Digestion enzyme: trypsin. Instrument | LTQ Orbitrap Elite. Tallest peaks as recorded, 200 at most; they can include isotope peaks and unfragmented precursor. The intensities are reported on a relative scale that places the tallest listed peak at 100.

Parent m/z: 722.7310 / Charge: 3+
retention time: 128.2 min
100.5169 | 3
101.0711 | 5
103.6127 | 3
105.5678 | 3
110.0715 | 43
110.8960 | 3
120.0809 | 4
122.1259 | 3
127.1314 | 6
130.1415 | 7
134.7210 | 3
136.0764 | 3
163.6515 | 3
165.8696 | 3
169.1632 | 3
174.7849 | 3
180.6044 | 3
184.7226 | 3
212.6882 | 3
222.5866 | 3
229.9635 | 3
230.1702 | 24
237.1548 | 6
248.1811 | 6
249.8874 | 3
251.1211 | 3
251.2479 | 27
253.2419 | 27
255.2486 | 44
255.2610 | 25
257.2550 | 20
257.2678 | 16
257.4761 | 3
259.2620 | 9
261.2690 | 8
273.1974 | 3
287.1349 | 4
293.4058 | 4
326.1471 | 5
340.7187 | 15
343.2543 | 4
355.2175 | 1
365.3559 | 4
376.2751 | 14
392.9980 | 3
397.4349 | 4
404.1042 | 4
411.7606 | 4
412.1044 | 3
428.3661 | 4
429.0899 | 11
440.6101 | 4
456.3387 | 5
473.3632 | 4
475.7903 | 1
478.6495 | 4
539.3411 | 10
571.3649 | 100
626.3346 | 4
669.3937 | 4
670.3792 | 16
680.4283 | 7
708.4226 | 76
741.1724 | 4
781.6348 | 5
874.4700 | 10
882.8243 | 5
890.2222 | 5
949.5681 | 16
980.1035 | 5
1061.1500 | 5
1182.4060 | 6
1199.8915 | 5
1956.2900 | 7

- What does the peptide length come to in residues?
  Length: 14 residues.

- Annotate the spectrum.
  101.0711 Q immonium, 110.0715 H immonium, 120.0809 F immonium, 127.1314 reporter, 130.1415 reporter, 136.0764 Y immonium, 230.1702 intact tag, 287.1349 int TQG, 343.2543 b1, 376.2751 y1, 456.3387 b2, 539.3411 y2, 571.3649 b3, 670.3792 y3, 680.4283 a4, 708.4226 b4, 874.4700 y5, 949.5681 b6

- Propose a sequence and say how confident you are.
  [TMT6plex]-LLDHLQNTQGFMYK[TMT6plex] (high, 99%)

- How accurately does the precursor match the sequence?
  Error in ppm: +0.1 (calculated m/z 722.7309).

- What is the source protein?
  ATP-dependent RNA helicase (A0A3Q2D929), residues 284 to 297.

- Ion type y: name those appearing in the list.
  y1, y2, y3 and y5.

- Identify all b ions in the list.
  b1, b2, b3, b4 and b6.